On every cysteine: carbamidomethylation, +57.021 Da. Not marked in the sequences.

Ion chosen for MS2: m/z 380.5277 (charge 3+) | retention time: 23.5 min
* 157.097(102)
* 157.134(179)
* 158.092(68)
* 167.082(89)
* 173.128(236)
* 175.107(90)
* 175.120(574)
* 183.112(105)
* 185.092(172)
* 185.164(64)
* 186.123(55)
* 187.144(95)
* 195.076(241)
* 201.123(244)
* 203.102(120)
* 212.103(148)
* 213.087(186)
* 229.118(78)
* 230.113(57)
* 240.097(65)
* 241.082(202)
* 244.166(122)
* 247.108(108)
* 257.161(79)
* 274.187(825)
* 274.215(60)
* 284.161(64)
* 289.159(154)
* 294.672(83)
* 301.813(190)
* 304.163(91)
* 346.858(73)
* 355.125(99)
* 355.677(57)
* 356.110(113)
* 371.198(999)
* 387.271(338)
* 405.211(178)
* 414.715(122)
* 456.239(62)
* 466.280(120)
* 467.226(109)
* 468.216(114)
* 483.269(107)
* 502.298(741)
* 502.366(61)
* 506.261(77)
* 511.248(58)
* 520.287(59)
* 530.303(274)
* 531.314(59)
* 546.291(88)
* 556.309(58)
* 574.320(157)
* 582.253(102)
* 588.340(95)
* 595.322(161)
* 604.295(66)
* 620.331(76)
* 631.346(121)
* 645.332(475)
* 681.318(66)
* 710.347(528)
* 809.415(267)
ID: GATTVDEYRK (near certain)
Modifications: none; Molecular formula: C48H78N14O18; Calculated monoisotopic mass: 1138.5619 Da; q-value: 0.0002
Peaks accounted for:
  466.280 y3
  595.322 y4
  710.347 y5
  355.677 y5^2
  809.415 y6
  405.211 y6^2
  506.261 y8^2
  230.113 b3
  289.159 y4-18^2
  212.103 b3-18

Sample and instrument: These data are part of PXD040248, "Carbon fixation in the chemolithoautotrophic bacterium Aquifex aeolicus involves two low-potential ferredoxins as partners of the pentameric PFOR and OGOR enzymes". Species of origin: Aquifex aeolicus. The sample: strain: VF5; material: cells; medium: SME mineral medium with thiosulfate under H2/CO2; time: late exponential phase; extract: total protein extract (5% SDS), S-Trap digestion. The digestion used trypsin. Instrument and fragmentation method: Q Exactive, HCD.